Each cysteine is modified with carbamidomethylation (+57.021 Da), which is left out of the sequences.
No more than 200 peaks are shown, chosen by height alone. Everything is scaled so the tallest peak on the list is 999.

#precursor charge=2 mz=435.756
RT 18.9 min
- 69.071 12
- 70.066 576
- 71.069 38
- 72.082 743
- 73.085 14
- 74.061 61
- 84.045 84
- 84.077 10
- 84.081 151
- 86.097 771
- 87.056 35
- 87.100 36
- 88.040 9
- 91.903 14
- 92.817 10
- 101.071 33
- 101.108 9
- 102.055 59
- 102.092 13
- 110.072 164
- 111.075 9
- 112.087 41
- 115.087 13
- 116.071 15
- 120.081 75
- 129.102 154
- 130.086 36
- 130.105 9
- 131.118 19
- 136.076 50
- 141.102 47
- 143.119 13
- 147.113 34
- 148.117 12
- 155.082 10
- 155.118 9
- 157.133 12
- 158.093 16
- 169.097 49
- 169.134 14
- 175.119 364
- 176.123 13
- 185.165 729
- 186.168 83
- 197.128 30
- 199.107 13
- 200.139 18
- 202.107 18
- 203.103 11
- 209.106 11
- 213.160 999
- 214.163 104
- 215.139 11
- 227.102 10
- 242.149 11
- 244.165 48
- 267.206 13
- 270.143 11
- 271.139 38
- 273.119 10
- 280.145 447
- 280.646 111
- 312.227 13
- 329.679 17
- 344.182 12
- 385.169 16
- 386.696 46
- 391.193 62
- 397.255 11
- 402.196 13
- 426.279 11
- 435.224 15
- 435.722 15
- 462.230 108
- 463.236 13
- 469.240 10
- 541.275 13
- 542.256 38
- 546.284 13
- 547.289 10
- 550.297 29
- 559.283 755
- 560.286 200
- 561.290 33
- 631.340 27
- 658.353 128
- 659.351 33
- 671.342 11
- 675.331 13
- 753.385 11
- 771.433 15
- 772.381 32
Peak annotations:
175.119  y1
391.193  y3
462.230  y4
559.283  y5
280.145  y5^2+
658.353  y6
329.679  y6^2+
771.433  y7
213.160  b2
312.227  b3
158.093  y1-17
273.119  y2-17
541.275  y5-18
542.256  y5-17
271.139  y5-18^2+
185.165  a2
141.102  internal PA-28
169.097  internal PA
169.134  internal VP-28
197.128  internal VP
270.143  internal PAT
385.169  internal PATD
70.066  imm(P)
72.082  imm(V)
74.061  imm(T)
86.097  imm(L/I)
88.040  imm(D)
112.087  imm(R-17)
71.069  imm(P) 13C
73.085  imm(V) 13C
87.100  imm(L/I) 13C
176.123  y1 13C
186.168  a2 13C
214.163  b2 13C
280.646  y5^2+ 13C
463.236  y4 13C
560.286  y5 13C
561.290  y5 13C2
659.351  y6 13C
Candidates:
* VLVPATDR: confident
Elemental formula: C38H67N11O12 | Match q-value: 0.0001 | From protein: Eukaryotic translation initiation factor 3 subunit E (EIF3E, P60228) | Position in protein: 156-163 | Observed mass: 869.497 Da

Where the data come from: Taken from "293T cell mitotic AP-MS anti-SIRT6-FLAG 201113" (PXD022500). Sample from Homo sapiens. Conditions of this sample: strain: HEK293T; material: cells; treatment: paclitaxel (mitotic arrest); time: mitosis; medium: DMEM with 10% fetal bovine serum; extract: anti-FLAG immunoprecipitation, in-gel digest. The sample was digested using trypsin. Which instrument and fragmentation? Q Exactive HF and HCD.